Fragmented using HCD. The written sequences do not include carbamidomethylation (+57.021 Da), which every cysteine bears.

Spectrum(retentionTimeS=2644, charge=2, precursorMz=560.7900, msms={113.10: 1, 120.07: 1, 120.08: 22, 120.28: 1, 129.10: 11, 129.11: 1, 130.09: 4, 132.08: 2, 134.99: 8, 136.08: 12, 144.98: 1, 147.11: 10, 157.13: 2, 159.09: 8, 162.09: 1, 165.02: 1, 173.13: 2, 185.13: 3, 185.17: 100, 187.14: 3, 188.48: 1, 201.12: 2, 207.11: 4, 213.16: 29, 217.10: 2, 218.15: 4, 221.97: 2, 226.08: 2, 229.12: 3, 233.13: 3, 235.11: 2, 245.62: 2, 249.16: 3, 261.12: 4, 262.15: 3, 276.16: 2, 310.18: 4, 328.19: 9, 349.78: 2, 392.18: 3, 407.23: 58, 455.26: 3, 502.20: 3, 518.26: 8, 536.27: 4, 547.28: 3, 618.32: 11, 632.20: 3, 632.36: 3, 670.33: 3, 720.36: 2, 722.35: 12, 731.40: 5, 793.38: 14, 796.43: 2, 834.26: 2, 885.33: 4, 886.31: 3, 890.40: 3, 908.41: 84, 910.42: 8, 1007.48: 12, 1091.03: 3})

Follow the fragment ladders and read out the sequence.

The uncharged mass of the precursor at m/z 560.7900 (2+) is 1119.565 Da.

y ladder (C-terminus first), start = water + proton (19.018):
y1 147.11: +128.09 = K
y2 310.18: +163.07 = Y
y3 407.23: +97.05 = P
y4 536.27: +129.04 = E
y5 722.35: +186.08 = W
y6 793.38: +71.03 = A
y7 908.41: +115.03 = D
y8 1007.48: +99.07 = V
Gap from the last y ion to MH+: 113.09 = L/I

Take a proton (1.007) as the start and read the b series from the N-terminus:
b2 213.16: +212.15 = a gap consistent with L/I + V
b3 328.19: +115.03 = D

This spectrum was matched to LVDAWEPYK, which has a computed mass of 1119.560 Da. These steps cannot tell L from I.

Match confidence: almost certain
Assignments: y1 (147.11); y2 (310.18); y3 (407.23); y4 (536.27); y5 (722.35); y6 (793.38); y7 (908.41); y8 (1007.48); b2 (213.16); b3 (328.19); y1-18 (129.10); y1-17 (130.09); y4-18 (518.26); y7-18 (890.40); a2 (185.17); internal-PY-28 (233.13); internal-PY (261.12); internal-DAWE (502.20); imm. Y (136.08); imm. W (159.09)